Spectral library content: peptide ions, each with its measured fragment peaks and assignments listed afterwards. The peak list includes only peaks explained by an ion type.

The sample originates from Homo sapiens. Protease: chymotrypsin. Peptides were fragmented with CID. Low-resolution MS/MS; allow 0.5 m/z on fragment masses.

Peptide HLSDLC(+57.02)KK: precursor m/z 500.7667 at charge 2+
223.21 = 12 <a(2)+>
251.20 = 23 <b(2)+>
432.36 = 8 <y(7)++>
491.69 = 100 <parent-H2O++>
548.41 = 13 <y(4)+>
726.35 = 14 <b(6)+>
750.43 = 47 <y(6)+>
751.47 = 11 <y(6)+ isotope>
854.48 = 16 <b(7)+>
863.53 = 11 <y(7)+>
Reliability: very strong